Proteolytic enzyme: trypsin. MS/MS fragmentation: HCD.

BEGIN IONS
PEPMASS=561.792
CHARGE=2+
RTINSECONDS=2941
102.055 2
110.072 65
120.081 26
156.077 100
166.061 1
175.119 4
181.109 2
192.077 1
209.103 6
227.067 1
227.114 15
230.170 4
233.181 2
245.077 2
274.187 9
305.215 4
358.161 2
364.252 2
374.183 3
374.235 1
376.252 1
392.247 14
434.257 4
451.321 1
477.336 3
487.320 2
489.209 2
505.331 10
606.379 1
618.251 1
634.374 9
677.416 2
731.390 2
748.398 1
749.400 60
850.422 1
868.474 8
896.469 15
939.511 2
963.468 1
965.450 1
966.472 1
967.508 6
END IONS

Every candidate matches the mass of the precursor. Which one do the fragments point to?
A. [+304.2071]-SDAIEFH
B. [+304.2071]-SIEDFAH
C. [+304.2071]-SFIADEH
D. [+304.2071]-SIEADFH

Best fit: B
b and y ion matches: 3 for A, 11 for B, 3 for C and 7 for D.

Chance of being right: 0.99
Fragment matches: imm. E 102.055, imm. H 110.072, imm. F 120.081, y1 156.077, y2-H2O 209.103, internal ED-H2O 227.067, y2 227.114, internal ED 245.077, intact tag 305.215, internal IED 358.161, a1 364.252, y3 374.183, b1 392.247, a2 477.336, b2-H2O 487.320, y4 489.209, b2 505.331, a3 606.379, y5 618.251, b3 634.374, b4-H2O 731.390, b4 749.400, a5 868.474, b5 896.469, a6 939.511, b6 967.508